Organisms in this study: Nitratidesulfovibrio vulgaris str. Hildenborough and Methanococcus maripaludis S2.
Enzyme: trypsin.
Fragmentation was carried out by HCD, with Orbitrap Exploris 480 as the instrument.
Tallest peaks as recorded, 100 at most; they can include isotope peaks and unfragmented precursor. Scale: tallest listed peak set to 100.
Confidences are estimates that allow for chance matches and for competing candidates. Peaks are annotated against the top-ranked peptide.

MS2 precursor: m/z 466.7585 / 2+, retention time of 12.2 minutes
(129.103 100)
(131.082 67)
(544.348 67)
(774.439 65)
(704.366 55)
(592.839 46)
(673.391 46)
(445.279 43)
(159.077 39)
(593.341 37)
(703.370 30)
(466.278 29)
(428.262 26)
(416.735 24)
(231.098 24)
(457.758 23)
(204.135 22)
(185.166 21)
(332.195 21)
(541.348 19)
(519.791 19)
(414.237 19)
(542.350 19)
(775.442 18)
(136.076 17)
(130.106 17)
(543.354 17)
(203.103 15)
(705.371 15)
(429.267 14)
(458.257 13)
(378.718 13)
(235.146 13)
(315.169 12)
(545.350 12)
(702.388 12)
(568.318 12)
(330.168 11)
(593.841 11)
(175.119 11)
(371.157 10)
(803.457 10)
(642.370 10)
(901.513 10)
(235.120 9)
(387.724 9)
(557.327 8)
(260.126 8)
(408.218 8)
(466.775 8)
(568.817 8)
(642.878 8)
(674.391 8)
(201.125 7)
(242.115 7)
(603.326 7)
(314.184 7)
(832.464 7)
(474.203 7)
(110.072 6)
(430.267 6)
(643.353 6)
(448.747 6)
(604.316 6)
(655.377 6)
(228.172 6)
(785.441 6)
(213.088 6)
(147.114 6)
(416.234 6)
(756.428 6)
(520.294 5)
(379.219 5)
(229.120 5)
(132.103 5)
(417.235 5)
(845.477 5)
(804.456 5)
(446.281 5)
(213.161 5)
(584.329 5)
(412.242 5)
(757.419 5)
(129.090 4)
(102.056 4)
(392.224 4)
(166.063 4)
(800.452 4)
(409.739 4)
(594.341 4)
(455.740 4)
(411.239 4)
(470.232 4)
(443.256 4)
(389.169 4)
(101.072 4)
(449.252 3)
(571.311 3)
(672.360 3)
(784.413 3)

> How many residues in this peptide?
Residues: 9.

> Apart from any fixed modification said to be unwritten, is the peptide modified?
Nope.

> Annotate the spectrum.
147.114: y1 | 204.135: y2 | 332.195: y3 | 445.279: y4 | 544.348: y5 | 673.391: y6 | 774.439: y7 | 387.724: y7++ | 845.477: y8 | 159.077: b2 | 260.126: b3 | 389.169: b4 | 129.103: y1-H2O | 314.184: y3-H2O | 315.169: y3-NH3 | 655.377: y6-H2O | 756.428: y7-H2O | 757.419: y7-NH3 | 378.718: y7-H2O++ | 414.237: y8-H2O++ | 242.115: b3-H2O | 371.157: b4-H2O | 470.232: b5-H2O | 131.082: a2 | 457.758: prec-H2O++ | 185.166: int. VL-CO | 201.125: int. EV-CO | 203.103: int. TE-CO | 213.088: int. TE-H2O | 213.161: int. VL | 229.120: int. EV | 231.098: int. TE | 330.168: int. TEV | 101.072: imm Q | 102.056: imm E | 130.106: y1-H2O M+1 | 379.219: y7-H2O++ M+1 | 446.281: y4 M+1 | 458.257: prec-H2O++ M+1 | 545.350: y5 M+1 | 674.391: y6 M+1 | 775.442: y7 M+1

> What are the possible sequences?
SATEVLQGK, 99%

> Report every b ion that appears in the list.
b2, b3 and b4.

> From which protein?
Methyl-accepting chemotaxis protein (DVU_1884, Q72AV6, Nitratidesulfovibrio vulgaris), residues 435 to 443.